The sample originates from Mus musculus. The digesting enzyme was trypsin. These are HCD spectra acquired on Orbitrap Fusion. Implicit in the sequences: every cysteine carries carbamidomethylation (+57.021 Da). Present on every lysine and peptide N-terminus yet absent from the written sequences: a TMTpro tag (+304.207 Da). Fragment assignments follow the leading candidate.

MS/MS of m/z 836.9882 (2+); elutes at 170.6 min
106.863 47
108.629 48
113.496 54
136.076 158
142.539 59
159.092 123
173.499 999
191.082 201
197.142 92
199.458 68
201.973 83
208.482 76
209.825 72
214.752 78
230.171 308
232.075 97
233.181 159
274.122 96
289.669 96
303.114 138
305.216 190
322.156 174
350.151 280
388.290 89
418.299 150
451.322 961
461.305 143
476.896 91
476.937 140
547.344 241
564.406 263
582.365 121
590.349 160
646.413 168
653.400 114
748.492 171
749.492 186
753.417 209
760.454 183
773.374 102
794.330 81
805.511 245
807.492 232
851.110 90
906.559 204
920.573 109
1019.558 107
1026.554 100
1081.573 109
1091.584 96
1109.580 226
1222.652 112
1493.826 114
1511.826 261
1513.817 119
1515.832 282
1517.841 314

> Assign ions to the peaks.
136.076 → immonium Y
305.216 → cleaved tag
451.322 → y1
461.305 → b2
564.406 → y2
590.349 → b3
753.417 → b4
807.492 → y4
920.573 → y5
1091.584 → b7-H2O
1109.580 → b7

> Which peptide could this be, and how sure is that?
GVQ[+0.9840]YLNEIK
Match probability: 0.99